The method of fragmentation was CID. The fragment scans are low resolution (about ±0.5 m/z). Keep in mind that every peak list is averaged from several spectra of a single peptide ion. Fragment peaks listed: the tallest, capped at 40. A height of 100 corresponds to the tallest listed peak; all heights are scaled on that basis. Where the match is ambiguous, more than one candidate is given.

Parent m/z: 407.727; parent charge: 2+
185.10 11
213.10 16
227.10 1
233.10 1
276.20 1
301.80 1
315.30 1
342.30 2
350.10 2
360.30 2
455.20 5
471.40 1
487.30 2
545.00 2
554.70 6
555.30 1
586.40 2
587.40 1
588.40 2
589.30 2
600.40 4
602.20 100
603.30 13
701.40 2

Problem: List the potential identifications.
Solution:
- IVFIDAH: very high, 99%

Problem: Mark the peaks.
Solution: 185.10: a2+; 213.10: b2+; 360.30: b3+; 588.40: b5+; 602.20: y5+; 603.30: y5+ iso1; 701.40: y6+

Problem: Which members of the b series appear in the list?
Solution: b2, b3 and b5.

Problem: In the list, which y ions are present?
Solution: y5 and y6.

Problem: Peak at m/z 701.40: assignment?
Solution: What appears at m/z 701.40 is y6+, namely the last 6 residues (VFIDAH), charge 1+.